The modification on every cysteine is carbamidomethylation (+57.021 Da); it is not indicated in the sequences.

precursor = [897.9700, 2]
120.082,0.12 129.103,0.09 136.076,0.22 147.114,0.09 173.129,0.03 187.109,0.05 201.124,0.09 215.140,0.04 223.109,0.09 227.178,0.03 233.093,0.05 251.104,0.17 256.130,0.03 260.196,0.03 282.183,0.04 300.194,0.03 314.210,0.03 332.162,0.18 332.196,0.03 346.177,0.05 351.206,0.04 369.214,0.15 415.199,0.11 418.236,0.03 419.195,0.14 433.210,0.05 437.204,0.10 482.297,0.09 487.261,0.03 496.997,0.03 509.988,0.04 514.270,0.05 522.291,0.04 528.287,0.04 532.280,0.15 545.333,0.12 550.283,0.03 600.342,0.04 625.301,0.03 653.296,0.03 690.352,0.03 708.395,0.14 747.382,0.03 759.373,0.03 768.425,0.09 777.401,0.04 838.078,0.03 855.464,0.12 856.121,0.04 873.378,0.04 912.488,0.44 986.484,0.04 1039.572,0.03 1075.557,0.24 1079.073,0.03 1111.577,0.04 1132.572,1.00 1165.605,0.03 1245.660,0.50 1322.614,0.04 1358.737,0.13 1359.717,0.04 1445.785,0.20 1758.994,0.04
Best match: YSVSLLGYGFYGDIIK
Confidence: near certain
Modified residues: none | Mass error: +0.8 ppm | Explained intensity: 76% | Cleavages seen: 12 of 15 | Protein: Ceramide kinase (CERK, Q8TCT0) | Organism: Homo sapiens | Neutral mass: 1793.925 Da
Explained peaks:
120.082  F immonium
129.103  y1-H2O
136.076  Y immonium
147.114  y1
173.129  internal SL-CO
187.109  internal SV
201.124  internal SL
223.109  a2
227.178  internal LL
233.093  b2-H2O
251.104  b2
260.196  y2
282.183  internal VSL-H2O
300.194  internal VSL
314.210  internal SLL
332.162  b3-H2O
419.195  b4-H2O
437.204  b4
522.291  a5
532.280  b5-H2O
545.333  y5
550.283  b5
708.395  y6
855.464  y7
912.488  y8
1075.557  y9
1132.572  y10
1245.660  y11
1358.737  y12
1445.785  y13

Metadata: The sample comes from Homo sapiens. The sample was digested using trypsin. Ions fragmented via HCD.